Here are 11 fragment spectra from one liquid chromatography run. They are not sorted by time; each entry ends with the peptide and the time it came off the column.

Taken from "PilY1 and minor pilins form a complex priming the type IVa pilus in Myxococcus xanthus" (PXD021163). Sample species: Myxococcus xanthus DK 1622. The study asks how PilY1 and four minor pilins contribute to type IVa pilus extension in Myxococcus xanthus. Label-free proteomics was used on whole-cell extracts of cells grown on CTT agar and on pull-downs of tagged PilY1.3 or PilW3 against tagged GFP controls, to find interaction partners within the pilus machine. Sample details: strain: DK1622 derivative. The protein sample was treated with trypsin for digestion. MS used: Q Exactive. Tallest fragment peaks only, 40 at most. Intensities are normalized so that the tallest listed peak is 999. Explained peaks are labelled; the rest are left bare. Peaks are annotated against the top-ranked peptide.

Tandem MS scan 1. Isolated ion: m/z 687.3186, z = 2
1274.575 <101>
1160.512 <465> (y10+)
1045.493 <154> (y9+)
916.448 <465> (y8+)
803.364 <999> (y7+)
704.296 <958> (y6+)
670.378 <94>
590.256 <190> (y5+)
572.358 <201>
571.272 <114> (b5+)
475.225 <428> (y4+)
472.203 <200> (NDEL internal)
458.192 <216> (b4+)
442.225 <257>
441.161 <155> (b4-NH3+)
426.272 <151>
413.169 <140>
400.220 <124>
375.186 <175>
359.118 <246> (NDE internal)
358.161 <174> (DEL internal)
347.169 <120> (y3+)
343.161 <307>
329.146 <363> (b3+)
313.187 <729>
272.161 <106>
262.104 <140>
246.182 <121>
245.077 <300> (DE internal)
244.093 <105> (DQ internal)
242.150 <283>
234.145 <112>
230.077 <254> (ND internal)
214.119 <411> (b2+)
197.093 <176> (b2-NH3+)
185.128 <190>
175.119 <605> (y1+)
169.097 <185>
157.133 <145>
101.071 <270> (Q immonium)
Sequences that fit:
1. VNDELVNDQGDR, 99%
tR = 21.9 min

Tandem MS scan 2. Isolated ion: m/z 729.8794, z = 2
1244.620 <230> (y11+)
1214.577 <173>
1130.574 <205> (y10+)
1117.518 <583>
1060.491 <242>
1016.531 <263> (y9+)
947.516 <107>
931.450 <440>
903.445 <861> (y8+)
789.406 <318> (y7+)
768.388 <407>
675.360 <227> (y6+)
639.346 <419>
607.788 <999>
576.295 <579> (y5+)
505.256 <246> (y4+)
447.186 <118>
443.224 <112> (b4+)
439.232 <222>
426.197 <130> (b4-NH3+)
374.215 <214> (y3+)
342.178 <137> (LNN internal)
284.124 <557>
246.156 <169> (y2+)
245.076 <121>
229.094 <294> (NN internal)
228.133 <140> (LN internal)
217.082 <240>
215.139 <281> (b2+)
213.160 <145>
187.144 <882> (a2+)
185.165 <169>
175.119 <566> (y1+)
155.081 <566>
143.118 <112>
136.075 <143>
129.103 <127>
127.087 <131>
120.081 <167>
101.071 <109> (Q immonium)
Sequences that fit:
1. TLNNLNNVAMQAR, 99%
tR = 42.5 min

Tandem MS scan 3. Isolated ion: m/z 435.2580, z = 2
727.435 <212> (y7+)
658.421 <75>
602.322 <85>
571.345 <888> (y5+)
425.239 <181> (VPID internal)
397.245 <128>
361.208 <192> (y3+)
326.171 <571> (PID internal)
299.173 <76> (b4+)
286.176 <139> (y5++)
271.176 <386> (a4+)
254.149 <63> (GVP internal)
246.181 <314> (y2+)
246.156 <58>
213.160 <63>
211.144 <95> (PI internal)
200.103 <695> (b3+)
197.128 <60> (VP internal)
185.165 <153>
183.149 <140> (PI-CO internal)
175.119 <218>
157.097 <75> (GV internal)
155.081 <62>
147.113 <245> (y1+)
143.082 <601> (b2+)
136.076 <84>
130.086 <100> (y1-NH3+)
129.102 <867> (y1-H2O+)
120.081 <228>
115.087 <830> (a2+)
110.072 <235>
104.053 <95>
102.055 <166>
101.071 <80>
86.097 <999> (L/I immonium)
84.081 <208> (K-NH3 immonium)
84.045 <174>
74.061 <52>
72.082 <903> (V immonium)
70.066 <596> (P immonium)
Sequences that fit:
1. AAGVPIDVK, 99%
tR = 34.3 min

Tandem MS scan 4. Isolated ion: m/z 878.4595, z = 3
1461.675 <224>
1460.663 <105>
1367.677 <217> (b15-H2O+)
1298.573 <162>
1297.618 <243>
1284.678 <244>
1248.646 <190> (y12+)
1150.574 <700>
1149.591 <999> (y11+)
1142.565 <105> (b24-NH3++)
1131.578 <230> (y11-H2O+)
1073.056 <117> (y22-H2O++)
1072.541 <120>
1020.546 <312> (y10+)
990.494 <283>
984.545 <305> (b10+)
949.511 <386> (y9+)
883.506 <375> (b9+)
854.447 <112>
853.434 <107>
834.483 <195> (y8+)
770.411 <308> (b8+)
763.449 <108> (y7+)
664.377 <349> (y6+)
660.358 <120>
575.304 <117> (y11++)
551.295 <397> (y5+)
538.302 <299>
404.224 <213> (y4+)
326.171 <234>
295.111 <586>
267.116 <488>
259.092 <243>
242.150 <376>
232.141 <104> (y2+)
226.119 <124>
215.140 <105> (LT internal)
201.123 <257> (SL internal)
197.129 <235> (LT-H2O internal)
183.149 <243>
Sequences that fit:
1. RAEGGVSLLTGGGETVEADAVLFATGR, 99%
tR = 96.8 min

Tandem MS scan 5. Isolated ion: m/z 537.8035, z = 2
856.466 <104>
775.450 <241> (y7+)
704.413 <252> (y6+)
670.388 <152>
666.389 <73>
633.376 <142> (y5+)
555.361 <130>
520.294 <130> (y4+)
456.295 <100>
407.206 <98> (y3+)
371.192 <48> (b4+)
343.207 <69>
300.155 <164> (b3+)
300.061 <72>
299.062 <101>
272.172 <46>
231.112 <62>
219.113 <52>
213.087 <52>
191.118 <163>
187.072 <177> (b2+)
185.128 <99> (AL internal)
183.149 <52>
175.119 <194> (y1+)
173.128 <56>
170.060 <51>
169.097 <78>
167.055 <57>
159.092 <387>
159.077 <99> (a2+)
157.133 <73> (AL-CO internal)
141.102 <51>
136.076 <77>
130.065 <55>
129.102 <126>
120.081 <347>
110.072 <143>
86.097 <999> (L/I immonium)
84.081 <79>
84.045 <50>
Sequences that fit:
1. DALAALITMR, 99%
tR = 83.2 min

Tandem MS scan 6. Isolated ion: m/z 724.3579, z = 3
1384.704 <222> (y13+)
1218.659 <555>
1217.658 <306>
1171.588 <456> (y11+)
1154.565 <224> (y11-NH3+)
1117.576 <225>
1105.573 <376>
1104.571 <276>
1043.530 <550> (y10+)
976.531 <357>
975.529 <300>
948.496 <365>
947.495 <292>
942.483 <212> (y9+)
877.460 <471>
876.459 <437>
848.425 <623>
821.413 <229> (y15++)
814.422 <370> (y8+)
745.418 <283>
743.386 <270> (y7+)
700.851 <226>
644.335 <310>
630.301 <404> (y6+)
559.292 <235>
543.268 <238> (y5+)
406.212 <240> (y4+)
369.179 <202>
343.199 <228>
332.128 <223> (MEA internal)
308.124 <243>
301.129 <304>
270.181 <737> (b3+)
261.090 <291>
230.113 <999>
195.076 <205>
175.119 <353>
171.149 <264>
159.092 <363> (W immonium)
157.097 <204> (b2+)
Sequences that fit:
1. VGLMEAWNVQTQALSHGMAK, 90%
tR = 79.0 min

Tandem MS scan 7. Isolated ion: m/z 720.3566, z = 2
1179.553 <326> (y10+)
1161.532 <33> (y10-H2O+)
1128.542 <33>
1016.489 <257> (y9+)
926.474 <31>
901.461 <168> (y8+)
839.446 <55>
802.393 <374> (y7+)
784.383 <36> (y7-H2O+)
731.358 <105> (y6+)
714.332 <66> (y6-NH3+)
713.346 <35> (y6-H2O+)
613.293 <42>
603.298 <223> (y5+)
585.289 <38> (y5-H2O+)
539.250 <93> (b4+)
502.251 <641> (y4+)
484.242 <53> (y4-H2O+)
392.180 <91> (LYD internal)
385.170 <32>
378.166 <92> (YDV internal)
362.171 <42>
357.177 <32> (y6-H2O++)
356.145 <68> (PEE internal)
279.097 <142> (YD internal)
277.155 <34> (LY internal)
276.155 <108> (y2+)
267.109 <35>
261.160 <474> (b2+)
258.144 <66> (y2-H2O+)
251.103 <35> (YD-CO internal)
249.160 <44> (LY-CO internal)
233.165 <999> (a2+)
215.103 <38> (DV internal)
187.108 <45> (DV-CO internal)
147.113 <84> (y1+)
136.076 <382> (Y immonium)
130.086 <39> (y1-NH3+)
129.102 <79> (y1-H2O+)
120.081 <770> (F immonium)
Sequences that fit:
1. FLYDVAQTPEEK, 99%
tR = 49.6 min

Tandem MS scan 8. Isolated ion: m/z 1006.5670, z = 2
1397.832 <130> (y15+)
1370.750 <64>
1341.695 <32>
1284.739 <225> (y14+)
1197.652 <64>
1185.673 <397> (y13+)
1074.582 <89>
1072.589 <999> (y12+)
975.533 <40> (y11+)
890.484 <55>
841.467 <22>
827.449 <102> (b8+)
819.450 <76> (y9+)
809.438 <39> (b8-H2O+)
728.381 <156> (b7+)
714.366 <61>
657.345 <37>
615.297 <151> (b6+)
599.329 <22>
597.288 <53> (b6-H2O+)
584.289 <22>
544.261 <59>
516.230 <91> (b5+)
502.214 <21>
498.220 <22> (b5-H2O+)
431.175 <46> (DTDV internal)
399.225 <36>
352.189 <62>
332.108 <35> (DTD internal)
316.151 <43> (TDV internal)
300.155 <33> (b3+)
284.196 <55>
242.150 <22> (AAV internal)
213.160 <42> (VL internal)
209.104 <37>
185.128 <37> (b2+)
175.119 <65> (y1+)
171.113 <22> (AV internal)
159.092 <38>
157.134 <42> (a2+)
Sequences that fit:
1. ALDTDVLVLPGVGAFGAAVAR, 99%
tR = 107.4 min

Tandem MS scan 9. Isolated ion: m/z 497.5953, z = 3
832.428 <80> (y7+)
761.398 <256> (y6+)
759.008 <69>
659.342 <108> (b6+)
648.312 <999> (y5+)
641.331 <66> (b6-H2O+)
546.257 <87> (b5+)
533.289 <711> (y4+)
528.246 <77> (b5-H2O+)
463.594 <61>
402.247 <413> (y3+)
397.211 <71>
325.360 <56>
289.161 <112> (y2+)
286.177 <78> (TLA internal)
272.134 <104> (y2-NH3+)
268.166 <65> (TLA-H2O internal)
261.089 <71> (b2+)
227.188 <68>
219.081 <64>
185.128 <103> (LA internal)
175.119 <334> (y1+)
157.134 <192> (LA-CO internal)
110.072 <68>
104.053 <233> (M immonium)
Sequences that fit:
1. METLALALDMLNR, 99%
tR = 104.5 min

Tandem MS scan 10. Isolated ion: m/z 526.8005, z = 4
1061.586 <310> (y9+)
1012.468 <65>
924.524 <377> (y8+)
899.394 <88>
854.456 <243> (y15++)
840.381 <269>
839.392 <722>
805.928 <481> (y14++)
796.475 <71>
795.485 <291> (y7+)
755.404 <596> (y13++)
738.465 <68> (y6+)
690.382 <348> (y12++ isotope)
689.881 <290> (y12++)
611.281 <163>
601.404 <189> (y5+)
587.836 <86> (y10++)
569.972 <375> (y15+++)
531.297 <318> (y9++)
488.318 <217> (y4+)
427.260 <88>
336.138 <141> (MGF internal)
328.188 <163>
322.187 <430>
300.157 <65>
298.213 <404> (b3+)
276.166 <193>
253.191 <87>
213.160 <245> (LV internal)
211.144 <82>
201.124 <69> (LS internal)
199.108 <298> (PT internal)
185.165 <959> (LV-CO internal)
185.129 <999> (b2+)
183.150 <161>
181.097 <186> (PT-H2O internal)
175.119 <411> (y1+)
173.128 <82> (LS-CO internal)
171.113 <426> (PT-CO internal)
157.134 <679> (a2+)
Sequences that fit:
1. LALVPTMGFLHEGHLSLIR, 99%
tR = 91.1 min

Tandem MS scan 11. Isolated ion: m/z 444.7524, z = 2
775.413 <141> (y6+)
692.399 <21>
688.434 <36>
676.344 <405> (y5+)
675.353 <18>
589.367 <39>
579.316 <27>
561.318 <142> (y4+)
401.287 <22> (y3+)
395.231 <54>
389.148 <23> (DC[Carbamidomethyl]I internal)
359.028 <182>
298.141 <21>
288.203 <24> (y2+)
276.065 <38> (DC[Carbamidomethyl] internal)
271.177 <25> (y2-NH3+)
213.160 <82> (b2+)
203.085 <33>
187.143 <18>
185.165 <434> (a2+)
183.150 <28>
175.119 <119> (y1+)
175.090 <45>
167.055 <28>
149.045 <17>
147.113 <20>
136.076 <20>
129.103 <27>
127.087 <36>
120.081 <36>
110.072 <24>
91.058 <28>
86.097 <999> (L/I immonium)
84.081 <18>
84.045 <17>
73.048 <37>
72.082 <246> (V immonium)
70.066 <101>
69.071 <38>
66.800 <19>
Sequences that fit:
1. IVDC[Carbamidomethyl]ILR, 99%
tR = 40.3 min